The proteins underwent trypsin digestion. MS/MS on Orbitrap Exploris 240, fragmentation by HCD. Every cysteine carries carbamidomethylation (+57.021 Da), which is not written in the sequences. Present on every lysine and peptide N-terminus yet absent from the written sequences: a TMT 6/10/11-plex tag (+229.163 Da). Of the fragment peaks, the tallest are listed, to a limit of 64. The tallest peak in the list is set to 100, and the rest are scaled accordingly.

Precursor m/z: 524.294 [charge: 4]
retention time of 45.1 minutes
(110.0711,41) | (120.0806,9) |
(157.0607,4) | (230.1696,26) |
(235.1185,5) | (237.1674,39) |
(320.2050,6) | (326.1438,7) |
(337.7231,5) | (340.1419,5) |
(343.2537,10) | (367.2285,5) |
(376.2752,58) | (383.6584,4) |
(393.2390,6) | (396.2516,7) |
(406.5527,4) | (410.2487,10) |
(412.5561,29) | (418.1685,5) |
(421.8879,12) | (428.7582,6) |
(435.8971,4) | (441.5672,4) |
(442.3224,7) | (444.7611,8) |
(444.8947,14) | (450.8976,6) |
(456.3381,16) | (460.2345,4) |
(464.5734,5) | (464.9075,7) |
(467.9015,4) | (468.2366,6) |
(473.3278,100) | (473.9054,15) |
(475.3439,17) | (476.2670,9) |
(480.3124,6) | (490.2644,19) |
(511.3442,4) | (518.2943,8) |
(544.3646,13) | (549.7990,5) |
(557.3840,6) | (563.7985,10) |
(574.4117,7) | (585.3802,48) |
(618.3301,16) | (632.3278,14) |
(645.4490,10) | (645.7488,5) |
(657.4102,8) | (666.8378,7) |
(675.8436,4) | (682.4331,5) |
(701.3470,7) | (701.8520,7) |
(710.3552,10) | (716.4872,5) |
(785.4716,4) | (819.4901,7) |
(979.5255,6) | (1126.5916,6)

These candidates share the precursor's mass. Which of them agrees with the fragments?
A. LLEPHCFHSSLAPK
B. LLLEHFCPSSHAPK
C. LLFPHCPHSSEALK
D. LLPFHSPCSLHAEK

A; LLEPHCFHSSLAPK. How many b and y ions does each candidate match? 18 for A, 6 for B, 3 for C and 3 for D.

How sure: 99%
Fragment matches:
- y2, 473.3278
- y1, 376.2752
- b3, 585.3802
- H immonium, 110.0711
- y2 2+, 237.1674
- tag ion, 230.1696
- b6 2+, 490.2644
- b2, 456.3381
- b8 2+, 632.3278
- y3, 544.3646
- b8 3+, 421.8879
- b5 2+, 410.2487
- b7 2+, 563.7985
- b1, 343.2537
- b10-H2O 2+, 710.3552
- F immonium, 120.0806
- b5, 819.4901
- b9-H2O 2+, 666.8378
- b6, 979.5255
- a3, 557.3840
- b9 3+, 450.8976
- b7, 1126.5916
- b4, 682.4331
- internal-PH, 235.1185
- b9 2+, 675.8436